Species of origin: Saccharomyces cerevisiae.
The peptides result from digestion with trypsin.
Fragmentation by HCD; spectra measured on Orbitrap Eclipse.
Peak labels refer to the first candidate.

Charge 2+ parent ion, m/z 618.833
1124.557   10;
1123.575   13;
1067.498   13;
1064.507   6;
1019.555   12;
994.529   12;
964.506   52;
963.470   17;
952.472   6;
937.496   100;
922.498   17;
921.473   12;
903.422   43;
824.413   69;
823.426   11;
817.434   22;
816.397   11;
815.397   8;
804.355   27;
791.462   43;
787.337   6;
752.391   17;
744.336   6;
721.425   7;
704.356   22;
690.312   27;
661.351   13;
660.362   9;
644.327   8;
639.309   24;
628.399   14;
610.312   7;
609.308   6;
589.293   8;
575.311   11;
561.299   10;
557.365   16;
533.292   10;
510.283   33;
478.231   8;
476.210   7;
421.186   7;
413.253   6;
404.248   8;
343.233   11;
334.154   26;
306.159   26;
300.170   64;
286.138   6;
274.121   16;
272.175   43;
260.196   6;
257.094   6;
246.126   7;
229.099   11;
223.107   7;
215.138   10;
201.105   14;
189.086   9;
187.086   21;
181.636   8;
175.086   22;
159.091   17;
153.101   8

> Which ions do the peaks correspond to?
y4 (404.25), y5 +E (533.29), y6 +Q (661.35), y7 +Y (824.41), y8 +I (937.50), y9 +W (1123.58), b2 +LW (300.17), b3 +I (413.25), y6-NH3 (644.33), b6-NH3 (816.40), b7-NH3 (903.42), a2 (272.18), immonium W (159.09)

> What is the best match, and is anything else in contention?
1. LWIYQESLGK, 0.99
Likely interfering peptide: LC[Carbamidomethyl]FIEASLER, 2+, precursor 619.31. Ions: b2 (274.12), b3 (421.19), y5 (575.31), y6 (704.36), y7 (817.43), y8 (964.51)